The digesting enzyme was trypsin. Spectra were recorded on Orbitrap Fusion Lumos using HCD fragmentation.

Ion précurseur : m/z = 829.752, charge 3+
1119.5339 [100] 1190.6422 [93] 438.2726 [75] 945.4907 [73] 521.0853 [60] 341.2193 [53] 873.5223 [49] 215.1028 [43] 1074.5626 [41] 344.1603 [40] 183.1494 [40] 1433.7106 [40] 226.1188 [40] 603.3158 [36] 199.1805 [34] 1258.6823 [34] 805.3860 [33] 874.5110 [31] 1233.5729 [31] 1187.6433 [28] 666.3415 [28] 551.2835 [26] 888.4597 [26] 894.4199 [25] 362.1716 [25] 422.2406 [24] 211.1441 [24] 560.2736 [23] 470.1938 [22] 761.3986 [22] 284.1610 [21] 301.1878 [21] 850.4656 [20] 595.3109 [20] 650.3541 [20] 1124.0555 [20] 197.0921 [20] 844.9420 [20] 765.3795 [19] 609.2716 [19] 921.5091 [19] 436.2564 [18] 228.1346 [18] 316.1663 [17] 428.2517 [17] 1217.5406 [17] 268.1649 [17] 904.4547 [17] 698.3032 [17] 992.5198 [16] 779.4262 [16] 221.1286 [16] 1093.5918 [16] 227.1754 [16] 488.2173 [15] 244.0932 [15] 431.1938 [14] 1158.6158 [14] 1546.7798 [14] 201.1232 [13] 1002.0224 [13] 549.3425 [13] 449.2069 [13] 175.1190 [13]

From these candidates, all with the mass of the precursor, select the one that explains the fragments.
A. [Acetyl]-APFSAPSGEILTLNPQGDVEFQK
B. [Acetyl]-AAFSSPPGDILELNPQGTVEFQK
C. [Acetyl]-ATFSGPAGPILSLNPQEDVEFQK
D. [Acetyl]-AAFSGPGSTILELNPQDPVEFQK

Final answer: C, [Acetyl]-ATFSGPAGPILSLNPQEDVEFQK.

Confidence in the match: 99%
Peak annotations:
b2-H2O+: 197.0921
b2+: 215.1028
internal-GPA: 226.1188
internal-GPI: 268.1649
b3-H2O+: 344.1603
b3+: 362.1716
y3+: 422.2406
internal-LSLN: 428.2517
b4-H2O+: 431.1938
internal-PAGPI: 436.2564
b4+: 449.2069
b5-H2O+: 488.2173
internal-PAGPIL: 549.3425
y4+: 551.2835
y9++: 560.2736
y5+: 650.3541
internal-PQEDVE: 698.3032
y6+: 765.3795
y7+: 894.4199
y9+: 1119.5339
y10+: 1233.5729
y13+: 1546.7798